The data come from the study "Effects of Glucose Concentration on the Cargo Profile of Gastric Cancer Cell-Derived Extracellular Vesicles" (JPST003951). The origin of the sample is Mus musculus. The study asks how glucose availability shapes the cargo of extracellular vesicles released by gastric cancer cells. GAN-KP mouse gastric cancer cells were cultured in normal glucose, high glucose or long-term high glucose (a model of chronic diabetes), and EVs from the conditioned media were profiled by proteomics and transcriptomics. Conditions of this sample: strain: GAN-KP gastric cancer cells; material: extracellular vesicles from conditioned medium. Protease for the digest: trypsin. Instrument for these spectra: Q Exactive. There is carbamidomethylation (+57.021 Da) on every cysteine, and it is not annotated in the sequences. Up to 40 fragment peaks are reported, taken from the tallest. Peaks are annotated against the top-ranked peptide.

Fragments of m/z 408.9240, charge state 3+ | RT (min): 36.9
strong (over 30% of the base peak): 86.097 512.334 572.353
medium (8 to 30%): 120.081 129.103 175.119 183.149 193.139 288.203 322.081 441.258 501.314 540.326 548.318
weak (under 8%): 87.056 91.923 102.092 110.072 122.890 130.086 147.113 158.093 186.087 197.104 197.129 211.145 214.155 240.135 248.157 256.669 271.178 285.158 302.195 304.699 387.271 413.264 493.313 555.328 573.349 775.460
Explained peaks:
mz,ion
175.119,y_1
288.203,y_2
387.271,y_3
501.314,y_4
572.353,y_5
441.258,b_4
540.326,b_5
158.093,y_1-NH3
271.178,y_2-NH3
555.328,y_5-NH3
197.104,b_2-NH3
413.264,a_4
512.334,a_5
186.087,internal AN
285.158,internal ANV
86.097,immonium L/I
87.056,immonium N
Assignment: GRLNVLANVIR
Confidence: near certain
Alternative assignments: n/a
Mods: none
Chemical formula: C53H97N19O14
Calculated monoisotopic mass: 1223.7462 Da
Precursor mass error: +3.2 ppm
Backbone bonds with an ion: 7 of 10
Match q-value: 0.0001
Observed mass: 1223.750 Da